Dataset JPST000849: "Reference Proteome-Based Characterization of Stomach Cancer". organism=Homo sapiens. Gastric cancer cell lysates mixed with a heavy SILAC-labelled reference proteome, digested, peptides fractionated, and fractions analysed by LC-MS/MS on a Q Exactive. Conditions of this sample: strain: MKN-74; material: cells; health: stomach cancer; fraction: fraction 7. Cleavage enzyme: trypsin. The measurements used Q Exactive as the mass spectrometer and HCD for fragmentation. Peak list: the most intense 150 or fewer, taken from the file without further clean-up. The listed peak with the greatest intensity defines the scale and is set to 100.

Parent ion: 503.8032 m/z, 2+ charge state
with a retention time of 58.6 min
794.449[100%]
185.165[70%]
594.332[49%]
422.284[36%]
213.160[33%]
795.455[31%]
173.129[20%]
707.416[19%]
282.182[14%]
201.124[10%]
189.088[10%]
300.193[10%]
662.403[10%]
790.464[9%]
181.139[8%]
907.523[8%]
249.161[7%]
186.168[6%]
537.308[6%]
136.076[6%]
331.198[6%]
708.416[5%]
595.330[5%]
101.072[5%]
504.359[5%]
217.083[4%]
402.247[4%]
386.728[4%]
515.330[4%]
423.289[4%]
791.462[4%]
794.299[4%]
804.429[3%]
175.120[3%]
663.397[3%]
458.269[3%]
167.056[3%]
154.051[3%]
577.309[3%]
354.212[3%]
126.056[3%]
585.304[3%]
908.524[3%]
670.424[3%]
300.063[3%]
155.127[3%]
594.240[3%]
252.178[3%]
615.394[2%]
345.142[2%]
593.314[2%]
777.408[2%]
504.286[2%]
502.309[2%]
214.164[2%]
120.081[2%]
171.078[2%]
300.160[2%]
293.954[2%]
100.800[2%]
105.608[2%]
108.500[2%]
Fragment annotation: 181.139 y1 +R(+6) | 252.178 y2 +A | 422.284 y4 +GI | 537.308 y5 +D | 594.332 y6 +G | 707.416 y7 +I | 354.212 y7(2+) | 794.449 y8 +S | 213.160 b2 +VL | 300.193 b3 +S | 577.309 y6-17 | 282.182 b3-18 | 185.165 a2 | 173.129 LS-28 internal | 201.124 LS internal | 186.168 a2 13C | 214.164 b2 13C | 423.289 y4 13C | 595.330 y6 13C | 708.416 y7 13C | 795.455 y8 13C
Sequence: VLSIGDGIAR(+6) (confidence 0.99)
Modifications: a heavy SILAC label on R10
Calculated mass: 1005.5914 Da
Precursor mass error: +0.4 ppm
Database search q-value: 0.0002
Taxon: Homo sapiens
Precursor neutral mass: 1005.592 Da
Stretches of unproven order: V1-L2, G7-I8